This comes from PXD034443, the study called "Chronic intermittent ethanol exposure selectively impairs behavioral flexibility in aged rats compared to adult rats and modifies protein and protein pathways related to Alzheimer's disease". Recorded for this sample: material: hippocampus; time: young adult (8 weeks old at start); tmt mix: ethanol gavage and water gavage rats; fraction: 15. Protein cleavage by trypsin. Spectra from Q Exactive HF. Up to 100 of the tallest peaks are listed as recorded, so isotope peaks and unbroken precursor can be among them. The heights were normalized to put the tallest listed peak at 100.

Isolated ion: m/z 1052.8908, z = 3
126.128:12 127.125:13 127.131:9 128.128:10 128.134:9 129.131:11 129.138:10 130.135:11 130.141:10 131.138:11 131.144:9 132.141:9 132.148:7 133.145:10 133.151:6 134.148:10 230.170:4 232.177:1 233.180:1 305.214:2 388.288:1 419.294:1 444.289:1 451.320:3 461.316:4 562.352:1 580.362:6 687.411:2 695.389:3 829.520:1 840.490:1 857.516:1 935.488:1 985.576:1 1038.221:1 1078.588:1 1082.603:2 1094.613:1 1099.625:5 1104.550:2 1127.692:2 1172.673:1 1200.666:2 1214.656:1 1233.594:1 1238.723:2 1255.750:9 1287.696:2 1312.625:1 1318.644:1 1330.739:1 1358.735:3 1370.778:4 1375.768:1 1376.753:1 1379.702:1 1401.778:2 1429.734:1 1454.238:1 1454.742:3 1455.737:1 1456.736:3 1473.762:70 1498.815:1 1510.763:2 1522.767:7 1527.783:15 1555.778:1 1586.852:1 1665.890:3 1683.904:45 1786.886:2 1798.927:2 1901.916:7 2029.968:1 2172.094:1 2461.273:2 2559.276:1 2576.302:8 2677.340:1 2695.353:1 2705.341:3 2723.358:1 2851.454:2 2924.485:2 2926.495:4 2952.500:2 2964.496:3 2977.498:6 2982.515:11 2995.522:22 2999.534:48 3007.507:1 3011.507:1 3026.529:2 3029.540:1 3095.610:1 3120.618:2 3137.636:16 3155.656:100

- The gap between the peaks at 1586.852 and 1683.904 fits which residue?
  A difference of 97.052 is observed; it matches proline (P), residue mass 97.053.

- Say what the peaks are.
  y1 451.320 | y2 580.362 | y3 695.389 | y4 1127.692 | y5 1255.750 | y6 1370.778 | y8 1586.852 | y9 1683.904 | y10 1798.927 | y11++ 935.488 | y14 2172.094 | b1 461.316 | b3 687.411 | b5 857.516 | b6 985.576 | b7 1099.625 | b8 1200.666 | b9 1287.696 | b10 1358.735 | b11 1473.762 | b14 1786.886 | b15 1901.916 | b16 2029.968 | y2-H2O 562.352 | y5-NH3 1238.723 | y9-H2O 1665.890 | b5-NH3 840.490 | b11-NH3 1456.736 | b18-H2O 2559.276 | a5 829.520 | a8 1172.673 | a10 1330.739 | intact tag 305.214 | reporter 126.128 | reporter 127.125 | reporter 127.131 | reporter 128.128 | reporter 128.134 | reporter 129.131 | reporter 129.138 | reporter 130.135 | reporter 130.141 | reporter 131.138 | reporter 131.144 | reporter 132.141 | reporter 132.148 | reporter 133.145 | reporter 133.151 | reporter 134.148

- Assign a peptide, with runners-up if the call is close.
  [TMTpro]-RPEAVQNTSADPSEDQK[TMTpro]DEK[TMTpro] [99%]

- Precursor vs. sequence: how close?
  The theoretical value, m/z 1052.8912, yields a relative error of -0.3 ppm.

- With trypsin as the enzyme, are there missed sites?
  The count is 1, after K17.

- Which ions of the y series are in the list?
  y1, y2, y3, y4, y5, y6, y8, y9, y10, y11 and y14.